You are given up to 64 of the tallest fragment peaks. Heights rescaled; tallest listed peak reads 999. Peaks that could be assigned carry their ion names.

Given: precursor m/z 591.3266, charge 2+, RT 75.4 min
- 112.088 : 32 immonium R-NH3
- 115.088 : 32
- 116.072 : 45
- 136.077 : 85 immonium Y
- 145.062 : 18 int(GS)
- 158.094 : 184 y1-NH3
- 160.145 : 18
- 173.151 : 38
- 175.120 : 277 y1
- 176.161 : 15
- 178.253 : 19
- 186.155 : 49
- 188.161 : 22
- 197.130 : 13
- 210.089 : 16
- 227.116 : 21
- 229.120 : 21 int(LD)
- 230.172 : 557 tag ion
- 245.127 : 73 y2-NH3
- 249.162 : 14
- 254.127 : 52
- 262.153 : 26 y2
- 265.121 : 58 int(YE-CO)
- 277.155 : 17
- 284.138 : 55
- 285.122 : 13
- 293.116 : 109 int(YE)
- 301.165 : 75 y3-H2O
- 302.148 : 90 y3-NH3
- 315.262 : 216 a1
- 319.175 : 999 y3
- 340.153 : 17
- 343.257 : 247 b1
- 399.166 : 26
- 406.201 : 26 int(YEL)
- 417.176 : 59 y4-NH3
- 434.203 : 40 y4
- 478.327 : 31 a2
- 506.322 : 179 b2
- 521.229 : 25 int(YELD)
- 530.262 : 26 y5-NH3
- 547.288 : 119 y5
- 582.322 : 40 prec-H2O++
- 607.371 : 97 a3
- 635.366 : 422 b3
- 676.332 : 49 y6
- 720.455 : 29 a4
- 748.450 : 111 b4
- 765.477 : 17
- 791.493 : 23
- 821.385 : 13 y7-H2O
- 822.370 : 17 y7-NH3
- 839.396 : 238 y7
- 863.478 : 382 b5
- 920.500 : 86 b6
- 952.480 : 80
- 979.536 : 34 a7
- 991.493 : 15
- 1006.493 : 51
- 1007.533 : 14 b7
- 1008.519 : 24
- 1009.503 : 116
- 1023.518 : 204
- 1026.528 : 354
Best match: [TMT6plex]-IYELDGSR (prob. 99%)
Chemical formula: C49[13C]4H85N12[15N]O17
Monoisotopic mass: 1180.6291 Da
Mass error: +8.1 ppm
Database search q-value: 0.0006
Species: Desulfitobacterium hafniense
Termini: one end was not made by the enzyme
Residues the ladder does not order: none

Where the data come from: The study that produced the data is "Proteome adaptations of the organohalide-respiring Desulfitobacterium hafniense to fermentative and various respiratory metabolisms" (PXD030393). Sample from Desulfitobacterium hafniense DCB-2. The sample: strain: DCB-2; material: cells; extract: OFF-Gel peptide fraction; fraction: 01. Proteolysis: trypsin. Instrument used: Orbitrap Fusion Lumos. Fragmentation used: HCD.